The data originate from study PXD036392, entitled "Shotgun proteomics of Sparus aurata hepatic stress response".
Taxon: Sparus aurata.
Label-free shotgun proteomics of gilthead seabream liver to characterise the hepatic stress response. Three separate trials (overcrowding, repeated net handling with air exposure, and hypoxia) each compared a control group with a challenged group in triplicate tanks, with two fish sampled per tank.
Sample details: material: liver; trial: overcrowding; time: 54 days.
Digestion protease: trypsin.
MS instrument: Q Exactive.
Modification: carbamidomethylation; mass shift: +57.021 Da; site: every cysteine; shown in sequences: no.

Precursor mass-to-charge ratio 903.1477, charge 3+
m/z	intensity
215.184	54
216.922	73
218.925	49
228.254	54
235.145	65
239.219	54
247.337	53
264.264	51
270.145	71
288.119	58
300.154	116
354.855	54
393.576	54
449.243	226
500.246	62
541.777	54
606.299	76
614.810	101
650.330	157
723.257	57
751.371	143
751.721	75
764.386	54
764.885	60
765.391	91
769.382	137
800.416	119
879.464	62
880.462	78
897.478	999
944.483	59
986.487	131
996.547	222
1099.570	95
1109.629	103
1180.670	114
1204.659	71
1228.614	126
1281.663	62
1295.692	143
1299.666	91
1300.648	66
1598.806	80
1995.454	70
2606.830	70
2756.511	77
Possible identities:
  KEGNANGTTLLEALDAIVPPSRPTDK - strong
Monoisotopic mass: 2706.4188 Da | Error: +0.9 ppm | Explained intensity: 62% | Backbone bonds with an ion: 10 of 25 | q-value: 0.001 | Neutral mass: 2706.421 Da | Order taken from the database: K1-A5, N6-L10, P19-K26
Peak identities: internal ALD = 300.154; y8²⁺ = 449.243; b5 = 500.246; b11-NH3²⁺ = 541.777; b12-NH3²⁺ = 606.299; b12²⁺ = 614.810; b13²⁺ = 650.330; b15²⁺ = 764.386; b15²⁺ 13C = 764.885; b15²⁺ 13C2 = 765.391; y8-H2O = 879.464; y8 = 897.478; b10 = 986.487; y9 = 996.547; b11 = 1099.570; y10 = 1109.629; y11 = 1180.670; b12 = 1228.614; y12 = 1295.692; b16 = 1598.806